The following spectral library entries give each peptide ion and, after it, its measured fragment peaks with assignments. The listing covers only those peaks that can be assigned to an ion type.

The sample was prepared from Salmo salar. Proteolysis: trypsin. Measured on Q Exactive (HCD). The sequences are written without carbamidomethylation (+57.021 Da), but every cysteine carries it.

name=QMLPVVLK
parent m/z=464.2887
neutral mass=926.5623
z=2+
m/e        I          Annotation
70.066     20.9       P immonium
72.082     18.6       V immonium
84.046     7.7        Q-NH3 immonium
84.082     15.9       K-NH3 immonium
86.097     100.0      L/I immonium
129.102    26.9       y1-H2O
130.086    10.8       y1-NH3
147.113    24.9       y1
169.133    14.9       int PV-CO
197.129    15.9       int PV
232.111    3.9        a2
242.096    7.8        b2-H2O
260.197    13.2       y2
278.196    11.3       y5++
296.196    15.1       int PVV
355.179    4.4        b3-H2O
359.264    10.5       y3
409.283    4.2        int LPVV
551.300    9.5        b5-H2O
555.386    20.1       y5
Estimated confidence: confident, 99%

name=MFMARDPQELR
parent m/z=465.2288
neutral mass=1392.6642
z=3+
m/e        I          Annotation
101.072    22.6       Q immonium
104.054    95.5       M immonium
120.081    100.0      F immonium
158.094    9.1        y1-NH3
175.119    51.2       y1
226.118    7.3        int PQ
251.121    60.4       a2
288.202    58.6       y2
474.211    25.9       int MARD
545.309    7.0        y4
558.285    51.7       y9++
631.821    52.6       y10++
642.356    62.3       y5
Estimated confidence: confident, 99%

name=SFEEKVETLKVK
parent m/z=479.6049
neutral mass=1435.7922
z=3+
m/e        I          Annotation
102.055    3.7        E immonium
120.081    46.4       F immonium
129.102    100.0      y1-H2O
130.086    10.4       y1-NH3
147.112    21.1       y1
207.113    87.1       a2
228.170    3.0        y2-H2O
235.107    4.5        b2
246.180    4.0        y2
374.276    7.6        y3
472.810    3.1        y8++
592.845    3.7        y10-H2O++
601.849    3.1        y10++
717.444    10.4       y6
816.517    6.2        y7
Estimated confidence: confident, 99%

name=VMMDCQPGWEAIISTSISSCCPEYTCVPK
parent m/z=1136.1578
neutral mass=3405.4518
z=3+
m/e        I          Annotation
244.165    100.0      y2
343.235    17.3       y3
387.132    12.5       int CPE
470.205    50.7       int PGWE
503.262    17.0       y4
541.242    66.4       int PGWEA
604.312    42.8       y5
654.328    18.0       int PGWEAI
765.269    50.0       b6
767.386    23.2       y6
993.463    71.8       y8
1153.488   12.9       y9
1234.470   17.7       b10
1305.510   21.0       b11
1313.544   19.9       y10
1418.589   21.5       b12
1487.597   56.9       y12
1600.668   16.1       y13
1687.706   14.9       y14
Estimated confidence: confident, 99%

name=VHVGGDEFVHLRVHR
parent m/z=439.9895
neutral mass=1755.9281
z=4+
m/e        I          Annotation
175.119    80.3       y1
209.140    43.6       a2
237.135    100.0      b2
273.168    8.1        y6+++
336.203    26.1       b3
340.720    8.7        y5++
400.737    13.9       y6-NH3++
409.249    66.5       y6++
458.783    61.2       y7++
532.317    42.3       y8++
550.326    11.7       y4-NH3
565.274    11.8       b6
587.829    9.8        y9-H2O++
596.838    27.3       y9++
663.405    23.1       y5-NH3
682.857    12.7       y11++
711.374    57.9       y12++
800.458    9.8        y6-NH3
Estimated confidence: confident, 99%

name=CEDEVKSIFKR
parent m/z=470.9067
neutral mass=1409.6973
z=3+
m/e        I          Annotation
102.056    34.9       E immonium
120.081    69.2       F immonium
133.043    48.2       a1
158.092    6.9        y1-NH3
173.128    18.7       int SI-CO
175.119    85.2       y1
201.123    7.3        int SI
217.082    13.8       int ED-CO
245.078    31.0       int ED
262.085    24.7       a2
276.170    6.7        int FK
290.080    14.0       b2
303.213    16.7       y2
389.750    6.2        y6++
405.106    16.8       b3
450.284    44.6       y3
494.801    8.1        y8-H2O++
534.153    8.1        b4
563.367    22.0       y4
650.399    100.0      y5
778.495    33.9       y6
Estimated confidence: confident, 99%